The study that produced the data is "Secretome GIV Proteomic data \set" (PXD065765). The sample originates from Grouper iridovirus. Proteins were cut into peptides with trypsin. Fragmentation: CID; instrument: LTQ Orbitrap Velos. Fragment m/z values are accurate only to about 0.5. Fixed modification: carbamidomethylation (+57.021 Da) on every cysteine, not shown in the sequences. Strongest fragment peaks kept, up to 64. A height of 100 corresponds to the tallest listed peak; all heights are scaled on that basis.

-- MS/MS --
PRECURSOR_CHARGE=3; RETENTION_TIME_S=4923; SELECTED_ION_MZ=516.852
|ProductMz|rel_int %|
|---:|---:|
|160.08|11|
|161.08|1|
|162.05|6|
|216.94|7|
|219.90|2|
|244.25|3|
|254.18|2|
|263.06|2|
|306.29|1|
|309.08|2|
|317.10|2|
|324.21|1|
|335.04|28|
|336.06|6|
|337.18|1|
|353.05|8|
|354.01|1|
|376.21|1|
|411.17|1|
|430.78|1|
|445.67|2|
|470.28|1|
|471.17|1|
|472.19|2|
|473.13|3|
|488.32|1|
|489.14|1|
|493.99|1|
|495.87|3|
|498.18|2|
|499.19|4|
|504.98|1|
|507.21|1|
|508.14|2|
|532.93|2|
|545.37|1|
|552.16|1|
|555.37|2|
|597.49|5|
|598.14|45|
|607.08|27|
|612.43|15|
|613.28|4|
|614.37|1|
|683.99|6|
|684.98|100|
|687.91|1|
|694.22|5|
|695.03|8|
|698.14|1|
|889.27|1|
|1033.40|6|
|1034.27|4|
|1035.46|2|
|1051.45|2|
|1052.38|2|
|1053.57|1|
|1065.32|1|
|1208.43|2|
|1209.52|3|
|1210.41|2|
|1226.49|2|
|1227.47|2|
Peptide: none found
Precursor neutral mass: 1547.534 Da